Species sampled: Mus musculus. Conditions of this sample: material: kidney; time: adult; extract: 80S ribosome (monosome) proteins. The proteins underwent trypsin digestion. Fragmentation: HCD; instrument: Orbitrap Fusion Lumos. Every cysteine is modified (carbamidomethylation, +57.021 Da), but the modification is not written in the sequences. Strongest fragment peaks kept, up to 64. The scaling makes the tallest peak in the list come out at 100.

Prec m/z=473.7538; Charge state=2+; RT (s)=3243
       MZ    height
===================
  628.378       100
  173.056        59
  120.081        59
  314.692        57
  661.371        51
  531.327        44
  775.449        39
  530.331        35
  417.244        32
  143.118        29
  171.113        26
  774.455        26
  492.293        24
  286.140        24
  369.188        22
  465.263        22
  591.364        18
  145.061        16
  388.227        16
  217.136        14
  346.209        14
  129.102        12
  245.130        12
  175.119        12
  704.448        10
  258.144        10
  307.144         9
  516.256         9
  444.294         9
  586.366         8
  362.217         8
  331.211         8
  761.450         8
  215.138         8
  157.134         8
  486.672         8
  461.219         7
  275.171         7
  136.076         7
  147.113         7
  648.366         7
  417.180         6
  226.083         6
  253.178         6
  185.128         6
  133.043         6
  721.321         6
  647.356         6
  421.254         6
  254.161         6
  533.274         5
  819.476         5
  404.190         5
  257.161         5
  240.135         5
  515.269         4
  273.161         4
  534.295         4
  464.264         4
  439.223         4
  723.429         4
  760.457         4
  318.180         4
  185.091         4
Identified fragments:
147.113: y1 +K
275.171: y2 +Q
346.209: y3 +A
417.244: y4 +A
530.331: y5 +I
661.371: y6 +M
774.455: y7 +I
173.056: b1 +[+43.0058]-E
286.140: b2 +I
417.180: b3 +M
129.102: y1-H2O
257.161: y2-H2O
145.061: a1
258.144: a2
Top candidate: [+43.0058]-EIMIAAQK
P(correct): 0.90
Mods: carbamylation on the N-terminus
Calculated mass: 945.4954 Da
Error: -2.4 ppm
Cleavages seen: 7 of 7
Precursor neutral mass: 945.493 Da
Order taken from the database: none